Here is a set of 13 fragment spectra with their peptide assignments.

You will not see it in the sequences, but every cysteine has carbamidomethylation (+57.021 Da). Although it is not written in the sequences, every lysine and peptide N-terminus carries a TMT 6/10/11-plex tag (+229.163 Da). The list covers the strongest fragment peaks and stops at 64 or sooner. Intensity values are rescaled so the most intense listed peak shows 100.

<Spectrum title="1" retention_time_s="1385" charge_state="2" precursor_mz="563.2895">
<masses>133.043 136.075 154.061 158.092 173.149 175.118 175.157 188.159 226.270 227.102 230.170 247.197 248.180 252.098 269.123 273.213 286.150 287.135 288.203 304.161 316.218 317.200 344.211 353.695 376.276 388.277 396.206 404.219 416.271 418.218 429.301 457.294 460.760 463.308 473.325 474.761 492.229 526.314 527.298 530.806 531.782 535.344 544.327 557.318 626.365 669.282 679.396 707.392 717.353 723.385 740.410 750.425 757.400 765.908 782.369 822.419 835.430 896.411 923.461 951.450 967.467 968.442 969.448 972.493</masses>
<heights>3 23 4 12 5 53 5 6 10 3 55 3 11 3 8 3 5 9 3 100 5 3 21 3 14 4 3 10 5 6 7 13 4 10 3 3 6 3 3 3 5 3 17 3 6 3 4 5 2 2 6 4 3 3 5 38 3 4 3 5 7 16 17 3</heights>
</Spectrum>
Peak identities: 175.12 (y1), 304.16 (y2), 669.28 (y5), 782.37 (y6), 344.21 (b1), 457.29 (b2), 544.33 (b3), 707.39 (b4), 822.42 (b5), 951.45 (b6), 158.09 (y1-NH3), 286.15 (y2-H2O), 287.14 (y2-NH3), 526.31 (b3-H2O), 527.30 (b3-NH3), 316.22 (a1), 429.30 (a2), 679.40 (a4), 923.46 (a6), 136.08 (imm Y), 230.17 (intact tag)
Likeliest peptide: NLSYDER
Estimated probability: 0.99
Mass error: -1.8 ppm | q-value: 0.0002 | Observed mass: 1124.564 Da | Order not fixed by the main ion series: none

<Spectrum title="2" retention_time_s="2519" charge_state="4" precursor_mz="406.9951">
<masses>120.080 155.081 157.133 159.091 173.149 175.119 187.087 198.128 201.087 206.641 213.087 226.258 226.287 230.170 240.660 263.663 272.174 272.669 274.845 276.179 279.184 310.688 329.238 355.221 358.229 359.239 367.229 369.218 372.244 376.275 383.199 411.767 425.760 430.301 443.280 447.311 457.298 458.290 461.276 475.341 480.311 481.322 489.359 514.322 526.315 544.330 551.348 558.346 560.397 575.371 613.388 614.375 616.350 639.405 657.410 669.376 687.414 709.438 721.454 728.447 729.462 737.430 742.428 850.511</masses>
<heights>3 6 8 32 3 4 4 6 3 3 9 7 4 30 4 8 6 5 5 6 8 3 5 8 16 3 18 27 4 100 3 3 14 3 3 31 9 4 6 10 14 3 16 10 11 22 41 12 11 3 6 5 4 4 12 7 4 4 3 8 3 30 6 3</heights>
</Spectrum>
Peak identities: 376.28 (y1), 447.31 (y2), 575.37 (y3), 367.23 (b1), 480.31 (b2), 240.66 (b2^2+), 551.35 (b3), 276.18 (b3^2+), 737.43 (b4), 369.22 (b4^2+), 850.51 (b5), 425.76 (b5^2+), 461.28 (b6^2+), 558.35 (y3-NH3), 709.44 (a4), 201.09 (internal-AE), 159.09 (imm W), 230.17 (intact tag)
Likeliest peptide: HIAWLAEQAK
Estimated probability: 0.99
Mass error: +0.6 ppm | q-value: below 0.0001 | Observed mass: 1623.951 Da | Order not fixed by the main ion series: none

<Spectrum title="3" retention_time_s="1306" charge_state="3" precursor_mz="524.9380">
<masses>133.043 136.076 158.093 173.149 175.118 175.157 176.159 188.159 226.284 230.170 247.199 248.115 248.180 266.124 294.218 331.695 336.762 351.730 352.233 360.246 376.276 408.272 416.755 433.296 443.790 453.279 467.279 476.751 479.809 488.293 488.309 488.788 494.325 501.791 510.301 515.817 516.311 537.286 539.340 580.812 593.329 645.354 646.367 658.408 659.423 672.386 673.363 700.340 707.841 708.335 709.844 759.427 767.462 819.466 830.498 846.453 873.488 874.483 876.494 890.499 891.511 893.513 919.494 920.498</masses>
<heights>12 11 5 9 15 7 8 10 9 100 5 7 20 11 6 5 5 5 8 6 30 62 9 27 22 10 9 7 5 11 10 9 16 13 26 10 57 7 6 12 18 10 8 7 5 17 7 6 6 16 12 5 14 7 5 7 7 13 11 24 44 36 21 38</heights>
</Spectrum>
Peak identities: 376.28 (y1), 433.30 (y2), 593.33 (y3), 331.70 (b3^2+), 516.31 (b2-NH3), 645.35 (b3-NH3), 133.04 (imm C(cam)), 230.17 (intact tag)
Likeliest peptide: RFECGTCGK
Estimated probability: 0.98
Mass error: -2.1 ppm | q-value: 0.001 | Observed mass: 1571.792 Da | Order not fixed by the main ion series: R1-E3, C4-T6

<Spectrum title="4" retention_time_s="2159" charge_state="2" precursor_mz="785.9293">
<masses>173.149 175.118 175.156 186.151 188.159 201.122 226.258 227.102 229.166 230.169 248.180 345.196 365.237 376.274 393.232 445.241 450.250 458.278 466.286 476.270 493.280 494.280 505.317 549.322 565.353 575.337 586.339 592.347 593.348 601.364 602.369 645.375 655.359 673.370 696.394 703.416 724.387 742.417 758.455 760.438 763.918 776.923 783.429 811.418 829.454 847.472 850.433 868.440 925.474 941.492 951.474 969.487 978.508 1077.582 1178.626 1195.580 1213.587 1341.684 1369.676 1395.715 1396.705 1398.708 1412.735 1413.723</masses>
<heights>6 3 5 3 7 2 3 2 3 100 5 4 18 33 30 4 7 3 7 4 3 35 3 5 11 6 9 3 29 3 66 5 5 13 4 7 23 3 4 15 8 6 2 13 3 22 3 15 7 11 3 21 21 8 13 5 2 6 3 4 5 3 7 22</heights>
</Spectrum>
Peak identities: 376.27 (y1), 505.32 (y2), 602.37 (y3), 703.42 (y4), 760.44 (y5), 847.47 (y6), 978.51 (y7), 1077.58 (y8), 1178.63 (y9), 393.23 (b1), 494.28 (b2), 593.35 (b3), 724.39 (b4), 811.42 (b5), 868.44 (b6), 969.49 (b7), 1195.58 (b9), 829.45 (y6-H2O), 476.27 (b2-H2O), 575.34 (b3-H2O), 850.43 (b6-H2O), 951.47 (b7-H2O), 365.24 (a1), 466.29 (a2), 565.35 (a3), 696.39 (a4), 783.43 (a5), 941.49 (a7), 776.92 (p-H2O^2+), 201.12 (internal-TV), 227.10 (internal-PE), 230.17 (intact tag)
Likeliest peptide: YTVMSGTPEK
Estimated probability: 0.99
Mass error: -2.4 ppm | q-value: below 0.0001 | Observed mass: 1569.844 Da | Order not fixed by the main ion series: none

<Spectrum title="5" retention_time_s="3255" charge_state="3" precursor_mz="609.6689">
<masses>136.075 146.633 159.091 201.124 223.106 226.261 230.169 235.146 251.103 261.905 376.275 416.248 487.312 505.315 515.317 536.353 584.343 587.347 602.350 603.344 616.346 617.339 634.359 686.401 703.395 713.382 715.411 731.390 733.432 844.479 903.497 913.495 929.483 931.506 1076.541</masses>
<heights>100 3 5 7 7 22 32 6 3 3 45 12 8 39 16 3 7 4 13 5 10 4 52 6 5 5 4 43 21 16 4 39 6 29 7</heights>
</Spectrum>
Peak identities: 376.28 (y1), 505.32 (y2), 634.36 (y3), 733.43 (y4), 416.25 (b1), 515.32 (b2), 602.35 (b3), 731.39 (b4), 844.48 (b5), 931.51 (b6), 616.35 (y3-H2O), 617.34 (y3-NH3), 715.41 (y4-H2O), 584.34 (b3-H2O), 713.38 (b4-H2O), 913.50 (b6-H2O), 703.40 (a4), 201.12 (internal-LS), 223.11 (internal-SY-CO), 251.10 (internal-SY), 136.08 (imm Y), 159.09 (imm W), 230.17 (intact tag)
Likeliest peptide: WVSELSYVEEK
Estimated probability: 0.99
Mass error: -1.0 ppm | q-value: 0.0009 | Observed mass: 1825.985 Da | Order not fixed by the main ion series: none

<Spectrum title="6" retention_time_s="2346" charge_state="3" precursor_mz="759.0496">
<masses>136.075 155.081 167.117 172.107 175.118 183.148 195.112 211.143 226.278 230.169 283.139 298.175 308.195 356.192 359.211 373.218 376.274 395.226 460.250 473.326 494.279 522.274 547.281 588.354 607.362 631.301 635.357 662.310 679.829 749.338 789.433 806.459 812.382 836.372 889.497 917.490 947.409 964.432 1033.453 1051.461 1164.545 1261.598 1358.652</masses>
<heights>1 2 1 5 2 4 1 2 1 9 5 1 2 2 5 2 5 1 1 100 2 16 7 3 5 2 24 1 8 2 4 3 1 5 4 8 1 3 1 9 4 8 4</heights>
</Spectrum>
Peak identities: 175.12 (y1), 373.22 (y3), 460.25 (y4), 547.28 (y5), 662.31 (y6), 749.34 (y7), 836.37 (y8), 964.43 (y9), 1051.46 (y10), 1164.55 (y11), 1261.60 (y12), 631.30 (y12^2+), 1358.65 (y13), 679.83 (y13^2+), 359.21 (b1), 522.27 (b2), 635.36 (b3), 789.43 (b5), 917.49 (b6), 356.19 (y3-NH3), 947.41 (y9-NH3), 1033.45 (y10-H2O), 812.38 (y16-NH3^2+), 494.28 (a2), 607.36 (a3), 889.50 (a6), 155.08 (internal-PG), 167.12 (internal-PP-CO), 183.15 (internal-IP-CO), 195.11 (internal-PP), 211.14 (internal-IP), 283.14 (internal-PGQ), 298.18 (internal-PLS), 308.20 (internal-PPL), 395.23 (internal-PPLS), 136.08 (imm Y), 230.17 (intact tag)
Likeliest peptide: EYIPGQPPLSQSSDSSPTR
Estimated probability: 0.99
Mass error: -2.7 ppm | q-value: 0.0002 | Observed mass: 2274.127 Da | Order not fixed by the main ion series: P4-G5, P17-T18

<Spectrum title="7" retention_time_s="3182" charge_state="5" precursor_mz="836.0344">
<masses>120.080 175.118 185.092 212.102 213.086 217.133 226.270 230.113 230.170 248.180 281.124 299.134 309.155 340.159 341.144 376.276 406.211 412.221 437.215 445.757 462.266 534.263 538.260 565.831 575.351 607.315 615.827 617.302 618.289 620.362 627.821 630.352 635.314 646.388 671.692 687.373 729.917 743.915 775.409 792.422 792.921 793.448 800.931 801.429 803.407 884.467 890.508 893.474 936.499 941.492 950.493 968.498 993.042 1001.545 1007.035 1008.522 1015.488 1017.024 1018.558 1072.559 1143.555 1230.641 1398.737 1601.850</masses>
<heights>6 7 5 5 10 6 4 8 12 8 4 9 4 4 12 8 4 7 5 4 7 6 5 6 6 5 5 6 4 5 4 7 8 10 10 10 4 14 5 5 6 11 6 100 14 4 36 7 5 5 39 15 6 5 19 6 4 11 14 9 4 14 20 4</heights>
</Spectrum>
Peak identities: 175.12 (y1), 462.27 (y4), 575.35 (y5), 646.39 (y6), 793.45 (y7), 890.51 (y8), 445.76 (y8^2+), 1018.56 (y9), 1230.64 (y11), 615.83 (y11^2+), 1398.74 (y13), 968.50 (y18^2+), 1017.02 (y19^2+), 565.83 (b7^2+), 630.35 (b8^2+), 687.37 (b9^2+), 743.92 (b10^2+), 1601.85 (b11), 801.43 (b11^2+), 893.47 (b13^2+), 950.49 (b14^2+), 1007.04 (b15^2+), 1072.56 (b16^2+), 1001.55 (y9-NH3), 607.32 (y11-NH3^2+), 792.42 (b11-H2O^2+), 792.92 (b11-NH3^2+), 884.47 (b13-H2O^2+), 941.49 (b14-H2O^2+), 185.09 (internal-PS), 212.10 (internal-PN), 213.09 (internal-DP), 230.11 (internal-QT), 281.12 (internal-PSN-H2O), 299.13 (internal-PSN), 309.16 (internal-PPN), 340.16 (internal-PNQ), 341.14 (internal-PDQ), 406.21 (internal-PPPN), 412.22 (internal-PSNL), 437.22 (internal-PPNQ), 534.26 (internal-PPPNQ), 538.26 (internal-PPNQT), 635.31 (internal-PPPNQT), 120.08 (imm F), 230.17 (intact tag)
Likeliest peptide: GTAAENKENLDPSNLMPPPNQTPAPDQPFALSTVR
Estimated probability: 0.99
Mass error: -0.2 ppm | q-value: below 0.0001 | Observed mass: 4175.136 Da | Order not fixed by the main ion series: G1-K7, P12-S13, P18-T22, P23-A24, P25-D26, S32-V34

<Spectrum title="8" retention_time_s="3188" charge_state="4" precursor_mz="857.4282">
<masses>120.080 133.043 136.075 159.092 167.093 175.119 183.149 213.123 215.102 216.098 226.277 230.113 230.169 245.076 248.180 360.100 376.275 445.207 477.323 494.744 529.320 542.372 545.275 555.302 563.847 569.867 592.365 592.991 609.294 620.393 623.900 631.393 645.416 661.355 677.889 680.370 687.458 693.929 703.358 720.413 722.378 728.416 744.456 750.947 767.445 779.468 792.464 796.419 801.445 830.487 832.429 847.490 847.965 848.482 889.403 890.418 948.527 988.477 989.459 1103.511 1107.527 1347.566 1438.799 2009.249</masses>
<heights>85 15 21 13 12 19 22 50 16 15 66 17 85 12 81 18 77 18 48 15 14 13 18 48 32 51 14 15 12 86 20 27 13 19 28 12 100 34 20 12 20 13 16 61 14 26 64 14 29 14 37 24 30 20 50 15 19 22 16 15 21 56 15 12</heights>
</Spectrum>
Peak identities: 376.28 (y1), 477.32 (y2), 687.46 (y4), 847.49 (y5), 948.53 (y6), 545.28 (b3), 889.40 (b7), 988.48 (b8), 1103.51 (b9), 1347.57 (b11), 360.10 (internal-DED), 120.08 (imm F), 133.04 (imm C(cam)), 230.17 (intact tag)
Likeliest peptide: EADGTEGVDEDIIVTQSQTNFTCPITK
Estimated probability: 0.90
Mass error: -2.2 ppm | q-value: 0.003 | Observed mass: 3425.684 Da | Order not fixed by the main ion series: E1-D3, G4-G7, E10-D11, I12-F21, P24-I25

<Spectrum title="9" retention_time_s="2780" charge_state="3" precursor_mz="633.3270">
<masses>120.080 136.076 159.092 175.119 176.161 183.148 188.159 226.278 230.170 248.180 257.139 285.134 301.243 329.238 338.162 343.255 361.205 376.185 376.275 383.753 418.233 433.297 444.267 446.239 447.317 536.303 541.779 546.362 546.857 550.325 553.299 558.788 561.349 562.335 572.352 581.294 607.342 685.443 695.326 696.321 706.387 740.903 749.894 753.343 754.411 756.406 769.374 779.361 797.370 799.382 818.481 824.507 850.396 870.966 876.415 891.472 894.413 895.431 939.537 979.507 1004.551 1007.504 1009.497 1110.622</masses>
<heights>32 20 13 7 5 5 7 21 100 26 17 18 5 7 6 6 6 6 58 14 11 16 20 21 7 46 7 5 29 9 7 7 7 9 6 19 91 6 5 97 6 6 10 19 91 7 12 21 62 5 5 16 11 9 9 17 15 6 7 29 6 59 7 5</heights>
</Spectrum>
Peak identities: 376.28 (y1), 536.30 (y2), 607.34 (y3), 754.41 (y4), 891.47 (y5), 446.24 (y5^2+), 1004.55 (y6), 418.23 (b2), 581.29 (b3), 696.32 (b4), 797.37 (b5), 894.41 (b6), 1007.50 (b7), 779.36 (b5-H2O), 876.42 (b6-H2O), 553.30 (a3), 769.37 (a5), 979.51 (a7), 257.14 (internal-HF-CO), 285.13 (internal-HF), 120.08 (imm F), 136.08 (imm Y), 230.17 (intact tag)
Likeliest peptide: MGYDTPLHFACK
Estimated probability: 0.99
Mass error: -2.1 ppm | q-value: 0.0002 | Observed mass: 1896.959 Da | Order not fixed by the main ion series: M1-G2

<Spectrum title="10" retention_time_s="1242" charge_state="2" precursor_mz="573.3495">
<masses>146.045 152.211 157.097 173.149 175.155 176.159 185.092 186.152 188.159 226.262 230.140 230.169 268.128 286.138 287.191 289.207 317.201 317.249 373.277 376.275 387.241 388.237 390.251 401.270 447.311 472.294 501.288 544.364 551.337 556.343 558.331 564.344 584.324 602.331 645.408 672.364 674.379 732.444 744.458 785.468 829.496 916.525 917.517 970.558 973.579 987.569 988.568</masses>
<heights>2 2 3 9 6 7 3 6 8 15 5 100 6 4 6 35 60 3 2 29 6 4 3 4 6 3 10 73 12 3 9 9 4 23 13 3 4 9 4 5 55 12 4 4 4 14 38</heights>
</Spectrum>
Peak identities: 376.28 (y1), 447.31 (y2), 544.36 (y3), 645.41 (y4), 732.44 (y5), 829.50 (y6), 317.20 (b1), 501.29 (b3), 602.33 (b4), 584.32 (b4-H2O), 289.21 (a1), 564.34 (p-H2O^2+), 157.10 (internal-PS-CO), 185.09 (internal-PS), 268.13 (internal-PST-H2O), 286.14 (internal-PST), 230.17 (intact tag)
Likeliest peptide: SPSTPAK
Estimated probability: 0.99
Mass error: -1.2 ppm | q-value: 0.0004 | Observed mass: 1144.684 Da | Order not fixed by the main ion series: none

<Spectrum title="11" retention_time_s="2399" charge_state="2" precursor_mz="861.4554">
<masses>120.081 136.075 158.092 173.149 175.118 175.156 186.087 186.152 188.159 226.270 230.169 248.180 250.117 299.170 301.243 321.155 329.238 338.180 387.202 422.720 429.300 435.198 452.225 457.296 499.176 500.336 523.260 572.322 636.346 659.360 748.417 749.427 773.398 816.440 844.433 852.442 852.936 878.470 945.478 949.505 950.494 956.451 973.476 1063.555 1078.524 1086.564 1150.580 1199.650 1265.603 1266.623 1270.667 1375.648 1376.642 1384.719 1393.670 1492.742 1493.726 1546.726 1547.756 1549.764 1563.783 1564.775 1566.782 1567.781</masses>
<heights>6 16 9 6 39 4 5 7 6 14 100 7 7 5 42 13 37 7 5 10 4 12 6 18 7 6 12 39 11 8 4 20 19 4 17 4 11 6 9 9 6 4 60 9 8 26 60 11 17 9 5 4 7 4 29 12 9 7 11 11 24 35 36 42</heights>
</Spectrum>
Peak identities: 175.12 (y1), 338.18 (y2), 452.23 (y3), 523.26 (y4), 636.35 (y5), 749.43 (y6), 878.47 (y7), 949.51 (y8), 1063.56 (y9), 1150.58 (y10), 1265.60 (y11), 1393.67 (y12), 329.24 (b1), 457.30 (b2), 572.32 (b3), 659.36 (b4), 773.40 (b5), 844.43 (b6), 973.48 (b7), 1086.56 (b8), 1199.65 (b9), 1270.67 (b10), 1384.72 (b11), 158.09 (y1-NH3), 321.16 (y2-NH3), 435.20 (y3-NH3), 1375.65 (y12-H2O), 1376.64 (y12-NH3), 956.45 (b7-NH3), 301.24 (a1), 429.30 (a2), 816.44 (a6), 945.48 (a7), 852.44 (p-H2O^2+), 852.94 (p-NH3^2+), 186.09 (internal-NA), 299.17 (internal-LAN), 136.08 (imm Y), 230.17 (intact tag)
Likeliest peptide: VQDSNAEILANYR
Estimated probability: 0.99
Mass error: +0.9 ppm | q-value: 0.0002 | Observed mass: 1720.896 Da | Order not fixed by the main ion series: none

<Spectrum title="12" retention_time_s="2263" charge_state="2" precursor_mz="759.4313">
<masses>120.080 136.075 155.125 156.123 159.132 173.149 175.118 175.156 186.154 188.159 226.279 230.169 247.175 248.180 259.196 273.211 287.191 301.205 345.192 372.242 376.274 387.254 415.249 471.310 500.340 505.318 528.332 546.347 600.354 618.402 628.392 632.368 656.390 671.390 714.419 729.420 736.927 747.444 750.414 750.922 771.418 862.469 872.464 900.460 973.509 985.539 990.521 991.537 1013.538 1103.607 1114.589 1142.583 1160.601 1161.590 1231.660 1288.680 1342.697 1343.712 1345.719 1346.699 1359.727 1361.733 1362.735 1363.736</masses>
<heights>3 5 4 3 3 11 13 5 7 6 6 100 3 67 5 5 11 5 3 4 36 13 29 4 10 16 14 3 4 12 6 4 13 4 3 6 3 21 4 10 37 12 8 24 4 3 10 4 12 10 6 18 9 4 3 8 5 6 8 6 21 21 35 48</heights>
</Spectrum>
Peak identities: 376.27 (y1), 505.32 (y2), 618.40 (y3), 747.44 (y4), 862.47 (y5), 990.52 (y6), 1103.61 (y7), 1231.66 (y8), 287.19 (b1), 415.25 (b2), 528.33 (b3), 656.39 (b4), 771.42 (b5), 900.46 (b6), 1013.54 (b7), 1142.58 (b8), 973.51 (y6-NH3), 259.20 (a1), 387.25 (a2), 500.34 (a3), 628.39 (a4), 872.46 (a6), 1114.59 (a8), 750.92 (p-NH3^2+), 230.17 (intact tag)
Likeliest peptide: GQLQDELEK
Estimated probability: 0.99
Mass error: -1.5 ppm | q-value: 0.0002 | Observed mass: 1516.848 Da | Order not fixed by the main ion series: none

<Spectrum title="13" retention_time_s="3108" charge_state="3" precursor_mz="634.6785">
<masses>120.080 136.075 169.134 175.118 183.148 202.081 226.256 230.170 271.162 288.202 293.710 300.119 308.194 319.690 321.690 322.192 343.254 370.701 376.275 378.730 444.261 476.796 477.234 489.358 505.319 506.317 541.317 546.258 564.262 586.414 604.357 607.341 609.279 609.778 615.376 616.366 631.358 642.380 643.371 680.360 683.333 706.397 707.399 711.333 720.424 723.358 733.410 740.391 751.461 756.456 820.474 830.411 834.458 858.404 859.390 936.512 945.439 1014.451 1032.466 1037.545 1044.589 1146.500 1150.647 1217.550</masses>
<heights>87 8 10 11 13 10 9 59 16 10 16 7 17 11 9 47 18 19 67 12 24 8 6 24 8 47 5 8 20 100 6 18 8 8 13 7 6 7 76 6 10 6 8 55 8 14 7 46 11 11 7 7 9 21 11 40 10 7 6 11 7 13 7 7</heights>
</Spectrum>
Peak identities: 376.28 (y1), 489.36 (y2), 586.41 (y3), 293.71 (y3^2+), 477.23 (b2), 564.26 (b3), 711.33 (b4), 858.40 (b5), 945.44 (b6), 1032.47 (b7), 1146.50 (b8), 1217.55 (b9), 546.26 (b3-H2O), 1014.45 (b7-H2O), 683.33 (a4), 830.41 (a5), 120.08 (imm F), 230.17 (intact tag)
Likeliest peptide: SCSFFSSNAVPLK
Estimated probability: 0.99
Mass error: +0.7 ppm | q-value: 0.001 | Observed mass: 1901.014 Da | Order not fixed by the main ion series: S1-C2

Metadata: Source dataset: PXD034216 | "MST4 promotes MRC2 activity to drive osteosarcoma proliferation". The analysed material came from Homo sapiens. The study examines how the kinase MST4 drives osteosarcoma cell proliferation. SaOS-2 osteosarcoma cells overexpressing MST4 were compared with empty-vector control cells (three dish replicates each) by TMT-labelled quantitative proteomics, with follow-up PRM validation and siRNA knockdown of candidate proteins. Sample details: strain: SaOS-2; material: osteosarcoma cells; tmt mix: MST4 overexpression and empty vector control, three replicates each. Proteolytic enzyme: trypsin. Instrument = Orbitrap Fusion; fragmentation = HCD.